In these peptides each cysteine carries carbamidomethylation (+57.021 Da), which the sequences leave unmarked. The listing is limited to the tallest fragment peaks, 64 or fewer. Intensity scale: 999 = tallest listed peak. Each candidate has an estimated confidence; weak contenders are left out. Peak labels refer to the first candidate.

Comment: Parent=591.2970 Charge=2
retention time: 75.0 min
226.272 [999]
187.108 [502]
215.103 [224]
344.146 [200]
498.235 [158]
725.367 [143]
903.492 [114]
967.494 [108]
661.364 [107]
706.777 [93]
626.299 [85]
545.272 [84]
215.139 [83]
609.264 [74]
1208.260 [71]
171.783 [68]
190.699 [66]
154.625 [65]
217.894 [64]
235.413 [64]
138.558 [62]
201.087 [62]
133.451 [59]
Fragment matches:
y4+	498.235
y5+	626.299
y6+	725.367
y8+	967.494
b2+	215.103
b3+	344.146
y5-NH3+	609.264
y6-CH4SO+	661.364
y8-CH4SO+	903.492
a2+	187.108
Proposed peptides:
* DVELVQFM[Oxidation]GK	99%
Modifications: oxidation on M8
Theoretical neutral mass: 1180.5798 Da
Error: -0.3 ppm
Share of listed intensity explained: 48%

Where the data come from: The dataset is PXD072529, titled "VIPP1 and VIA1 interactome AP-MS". Species listed for the study: Synechocystis sp. PCC 6803 and Chlamydomonas reinhardtii. Recorded for this sample: extract: co-immunoprecipitation eluate, in-gel trypsin digest. The proteins had been digested by trypsin. The fragmentation method was HCD.